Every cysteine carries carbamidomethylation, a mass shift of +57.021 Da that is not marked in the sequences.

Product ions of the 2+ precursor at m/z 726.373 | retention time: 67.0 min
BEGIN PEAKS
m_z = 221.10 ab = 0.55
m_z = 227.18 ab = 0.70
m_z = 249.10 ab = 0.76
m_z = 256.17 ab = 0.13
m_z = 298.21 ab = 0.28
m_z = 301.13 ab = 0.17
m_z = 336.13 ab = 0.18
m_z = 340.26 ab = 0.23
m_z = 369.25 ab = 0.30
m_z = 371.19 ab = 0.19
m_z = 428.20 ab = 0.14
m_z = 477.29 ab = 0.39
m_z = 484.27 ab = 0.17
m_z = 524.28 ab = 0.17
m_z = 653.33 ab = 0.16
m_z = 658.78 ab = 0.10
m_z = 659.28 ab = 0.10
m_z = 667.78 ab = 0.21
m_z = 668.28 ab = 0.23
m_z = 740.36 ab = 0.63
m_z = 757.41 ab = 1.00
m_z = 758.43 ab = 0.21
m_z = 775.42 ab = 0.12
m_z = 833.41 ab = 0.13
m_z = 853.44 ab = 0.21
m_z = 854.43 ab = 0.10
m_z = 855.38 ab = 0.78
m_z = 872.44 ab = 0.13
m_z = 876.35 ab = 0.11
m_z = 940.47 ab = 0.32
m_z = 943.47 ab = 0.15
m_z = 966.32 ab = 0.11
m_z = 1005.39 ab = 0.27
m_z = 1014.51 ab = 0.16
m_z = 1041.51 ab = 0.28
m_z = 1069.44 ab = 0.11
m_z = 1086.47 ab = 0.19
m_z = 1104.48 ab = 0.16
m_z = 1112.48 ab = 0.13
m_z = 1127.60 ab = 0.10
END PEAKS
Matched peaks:
757.41,y8-H3PO4
855.38,y8
227.18,b2
477.29,y4
340.26,b3
371.19,int(LAAD)
1014.51,y11-H3PO4
943.47,y10-H3PO4
428.20,y8^2
1112.48,y11
872.44,y9-H3PO4
256.17,int(LAA)
1127.60,y12-H3PO4
Candidate peptides: {"LLLAADPGGS[+79.9663]PAQR[+6.0201]": 0.90}
Modified residues: phosphorylation on S10 and a heavy SILAC label on R14
Elemental formula: C53[13C]6H101N18O22P
Monoisotopic mass: 1450.7277 Da
Bonds covered: 4 of 13
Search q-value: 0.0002
From protein: Alpha-tubulin N-acetyltransferase 1 (ATAT1, Q5SQI0)
Organism: Homo sapiens

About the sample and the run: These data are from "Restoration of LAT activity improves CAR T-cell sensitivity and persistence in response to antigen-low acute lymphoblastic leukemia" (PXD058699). The biological material was derived from Homo sapiens. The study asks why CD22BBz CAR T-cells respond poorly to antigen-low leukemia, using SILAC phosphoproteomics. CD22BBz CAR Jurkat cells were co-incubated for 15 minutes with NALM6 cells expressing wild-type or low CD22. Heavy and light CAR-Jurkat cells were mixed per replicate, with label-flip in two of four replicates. Recorded for this sample: strain: Jurkat (CD22BBz CAR clone) co-incubated with NALM6; material: cells; time: 15 min co-incubation; extract: phosphopeptides (TiO2 and Fe-NTA enrichment); fraction: high pH fraction 6. Proteins were digested with trypsin. For these measurements the instrument was Q Exactive HF-X and fragmentation was done by HCD.